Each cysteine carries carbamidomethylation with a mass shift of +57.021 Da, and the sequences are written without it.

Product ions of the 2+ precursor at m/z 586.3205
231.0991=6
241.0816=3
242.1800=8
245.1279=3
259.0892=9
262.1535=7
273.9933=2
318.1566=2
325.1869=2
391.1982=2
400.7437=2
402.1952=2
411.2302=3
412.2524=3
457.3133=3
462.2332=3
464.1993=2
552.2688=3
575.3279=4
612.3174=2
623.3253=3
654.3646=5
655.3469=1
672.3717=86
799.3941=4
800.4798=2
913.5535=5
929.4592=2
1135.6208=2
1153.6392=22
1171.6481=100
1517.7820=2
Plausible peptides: {"EELKPLAESR": "almost certain"}
PTMs: none | Precursor mass error: +1.7 ppm | Intensity explained: 40% | Cleavages seen: 6 of 9 | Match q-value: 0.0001 | Observed mass: 1170.626 Da
Peak labels:
- a_2, 231.0991
- b_2-18, 241.0816
- y_2-17, 245.1279
- y_2, 262.1535
- y_3, 391.1982
- y_7^2, 400.7437
- y_4, 462.2332
- y_6-18, 654.3646
- y_6-17, 655.3469
- y_6, 672.3717
- y_8, 913.5535

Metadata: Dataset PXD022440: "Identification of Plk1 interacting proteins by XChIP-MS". Origin (species): Xenopus laevis. The sample: material: chromatin immunoprecipitate from sperm nuclei replicated in egg extract; extract: formaldehyde cross-linked chromatin immunoprecipitation, in-gel tryptic digest. Peptides were produced with trypsin as the protease. The experiment used TripleTOF 4600 as its mass spectrometer.